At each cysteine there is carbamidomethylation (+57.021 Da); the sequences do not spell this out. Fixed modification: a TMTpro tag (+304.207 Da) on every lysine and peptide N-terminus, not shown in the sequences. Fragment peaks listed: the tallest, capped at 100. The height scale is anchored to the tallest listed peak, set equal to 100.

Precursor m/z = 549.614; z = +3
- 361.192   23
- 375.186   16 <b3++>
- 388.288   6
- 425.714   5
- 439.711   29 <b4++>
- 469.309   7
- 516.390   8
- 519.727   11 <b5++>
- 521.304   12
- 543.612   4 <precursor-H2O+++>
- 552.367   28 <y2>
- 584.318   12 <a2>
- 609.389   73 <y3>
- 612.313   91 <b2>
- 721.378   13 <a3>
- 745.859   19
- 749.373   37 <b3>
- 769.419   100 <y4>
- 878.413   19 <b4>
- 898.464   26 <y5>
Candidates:
#1 FCHECGTK | 99%
Mods: only the fixed ones
Monoisotopic mass: 1645.8202 Da
Species: Homo sapiens
Stretches of unproven order: F1-C2, T7-K8

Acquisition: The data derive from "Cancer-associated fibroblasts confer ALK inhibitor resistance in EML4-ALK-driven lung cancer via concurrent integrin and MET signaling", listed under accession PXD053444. Taxon: Homo sapiens. Conditions of this sample: run type: fraction series; extract: whole proteome (no phospho-enrichment); tmt channels: vehicle (DMSO) or ALK inhibitor (AL1), monoculture or coculture with fibroblasts, 4 replicates each; fraction: 16. The proteins had been digested by trypsin. Analysis was carried out on Q Exactive.